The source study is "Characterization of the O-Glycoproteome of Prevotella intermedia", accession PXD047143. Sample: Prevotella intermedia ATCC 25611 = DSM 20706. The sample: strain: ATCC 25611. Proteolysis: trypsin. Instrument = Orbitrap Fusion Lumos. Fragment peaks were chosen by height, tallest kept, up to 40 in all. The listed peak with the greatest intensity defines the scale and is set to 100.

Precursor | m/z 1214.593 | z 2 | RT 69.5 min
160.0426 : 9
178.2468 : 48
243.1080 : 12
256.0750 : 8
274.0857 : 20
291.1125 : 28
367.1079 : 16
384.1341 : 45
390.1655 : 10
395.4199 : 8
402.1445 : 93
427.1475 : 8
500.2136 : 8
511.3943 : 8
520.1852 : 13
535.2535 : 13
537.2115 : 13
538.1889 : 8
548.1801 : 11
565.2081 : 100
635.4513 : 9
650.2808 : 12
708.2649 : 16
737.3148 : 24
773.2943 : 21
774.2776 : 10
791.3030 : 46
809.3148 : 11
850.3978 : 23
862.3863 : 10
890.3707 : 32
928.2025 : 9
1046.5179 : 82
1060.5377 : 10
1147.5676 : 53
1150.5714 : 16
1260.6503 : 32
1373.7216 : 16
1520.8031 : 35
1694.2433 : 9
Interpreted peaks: 243.11 (internal NQ); 535.25 (y4); 650.28 (y5); 708.26 (b5); 737.31 (y6); 791.30 (b6-H2O); 809.31 (b6); 850.40 (y7); 890.37 (b7-H2O); 1046.52 (y9); 1147.57 (y10); 1260.65 (y11); 1520.80 (y13)
Sequences that fit: {"[Acetyl]-MNQYETVFILTPVLSDEQMK": 0.99}
Modifications: acetylation on the N-terminus
Chemical formula: C108H170N24O35S2
Monoisotopic mass: 2427.1702 Da
Intensity explained: 41%
Protein: Small ribosomal subunit protein bS6 (rpsF, A0A0H5BL28)
Taxon: Prevotella intermedia
Measured neutral mass: 2427.171 Da
Stretches of unproven order: M1-E5, F8-I9, P12-V13, E17-K20